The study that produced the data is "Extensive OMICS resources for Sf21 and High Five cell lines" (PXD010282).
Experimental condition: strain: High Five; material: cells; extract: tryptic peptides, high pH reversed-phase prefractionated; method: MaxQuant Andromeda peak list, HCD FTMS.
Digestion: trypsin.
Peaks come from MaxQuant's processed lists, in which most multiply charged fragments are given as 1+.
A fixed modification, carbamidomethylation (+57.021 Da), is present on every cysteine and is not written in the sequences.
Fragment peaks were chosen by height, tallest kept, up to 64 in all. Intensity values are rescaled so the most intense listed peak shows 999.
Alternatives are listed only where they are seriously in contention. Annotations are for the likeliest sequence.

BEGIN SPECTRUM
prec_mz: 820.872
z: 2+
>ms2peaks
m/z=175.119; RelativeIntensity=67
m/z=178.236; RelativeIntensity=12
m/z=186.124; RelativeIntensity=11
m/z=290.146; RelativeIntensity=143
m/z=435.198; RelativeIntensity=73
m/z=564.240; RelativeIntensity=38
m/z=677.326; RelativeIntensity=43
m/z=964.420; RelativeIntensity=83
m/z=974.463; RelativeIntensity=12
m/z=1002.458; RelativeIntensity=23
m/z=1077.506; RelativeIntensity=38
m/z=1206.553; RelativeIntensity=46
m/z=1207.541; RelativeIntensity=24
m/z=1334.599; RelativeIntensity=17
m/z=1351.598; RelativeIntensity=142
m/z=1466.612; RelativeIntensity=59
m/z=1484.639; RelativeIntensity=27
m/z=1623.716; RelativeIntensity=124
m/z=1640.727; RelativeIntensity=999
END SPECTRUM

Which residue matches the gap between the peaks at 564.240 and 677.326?
The gap comes to 113.086. The residue that fits is leucine or isoleucine (L/I), residue mass 113.084.

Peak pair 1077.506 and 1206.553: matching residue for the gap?
Observed difference: 129.047. Matching residue: glutamate (E). Residue mass: 129.043.

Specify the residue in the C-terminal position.
Arginine, R.

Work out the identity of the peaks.
175.12  y1
290.15  y2
435.20  b3
564.24  b4
677.33  b5
964.42  y8
1077.51  y9
1206.55  y10
1351.60  b11
1466.61  b12
1484.64  y12
1640.73  parent

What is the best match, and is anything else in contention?
RYDELPPMYADDR - 99%

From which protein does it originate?
RNA-binding protein 4.1-like isoform X1 (LOC113504925, A0A7E5WR67, Trichoplusia ni), residues 194 to 206.